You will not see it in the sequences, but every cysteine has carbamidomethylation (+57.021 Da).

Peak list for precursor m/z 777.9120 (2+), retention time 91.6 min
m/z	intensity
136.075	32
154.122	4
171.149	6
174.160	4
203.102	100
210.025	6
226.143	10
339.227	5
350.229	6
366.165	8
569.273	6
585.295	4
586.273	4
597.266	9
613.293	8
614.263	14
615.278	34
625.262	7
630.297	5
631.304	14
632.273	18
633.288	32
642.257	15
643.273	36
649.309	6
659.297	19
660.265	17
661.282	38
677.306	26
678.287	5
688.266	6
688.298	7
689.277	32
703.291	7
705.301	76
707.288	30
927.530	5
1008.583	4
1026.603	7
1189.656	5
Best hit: GPLTLLQFGVYYPS
Confidence in the match: 0.70
Matched peaks: 203.102 = y2 | 136.075 = imm(Y) | 366.165 = y3 | 1026.603 = b10 | 927.530 = b9 | 1189.656 = b11 | 1008.583 = b10-H2O

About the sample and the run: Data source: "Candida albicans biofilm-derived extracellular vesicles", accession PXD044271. The sample was obtained from Candida albicans. Sample details: strain: SC5314; material: biofilm-derived extracellular vesicles; medium: RPMI 1640 with HEPES; time: 48 h biofilm growth. Protease used: trypsin. The instrument used was Q Exactive HF.